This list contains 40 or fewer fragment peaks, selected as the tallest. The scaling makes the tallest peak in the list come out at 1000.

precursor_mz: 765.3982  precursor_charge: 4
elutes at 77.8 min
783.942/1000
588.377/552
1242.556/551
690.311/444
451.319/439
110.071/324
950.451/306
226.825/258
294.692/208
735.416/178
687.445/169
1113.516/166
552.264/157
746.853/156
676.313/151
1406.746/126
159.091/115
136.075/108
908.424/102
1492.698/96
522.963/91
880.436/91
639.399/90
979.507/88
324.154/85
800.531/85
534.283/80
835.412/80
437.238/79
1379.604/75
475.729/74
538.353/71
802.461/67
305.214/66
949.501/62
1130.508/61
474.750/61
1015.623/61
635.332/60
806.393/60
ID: (tmtpro)-NDTEWYEHLPPEIDSQLVHK(tmtpro)
Est. probability: 99%
Molecular formula: C126[13C]14H210N30[15N]4O42 | Explained intensity: 81% | Cleavages seen: 14 of 19 | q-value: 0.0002 | Neutral mass: 3057.564 Da
Ion assignments:
783.942  y11(2+)
588.377  y2
1242.556  b7
690.311  b8(2+)
451.319  y1
110.071  Imm-H
950.451  b5
294.692  y2(2+)
735.416  y10(2+)
687.445  y3
1113.516  b6
552.264  int(PPEID)
746.853  b9(2+)
159.091  Imm-W
136.075  Imm-Y
908.424  b12(2+)
1492.698  b9
522.963  y11(3+)
324.154  int(PPE)
800.531  y4
534.283  b2
437.238  int(LPPE)
1379.604  b8
305.214  tag ion
1015.623  y6
635.332  b3

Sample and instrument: The proteins were cleaved with trypsin. Tandem mass spectra were obtained on Orbitrap Fusion Lumos.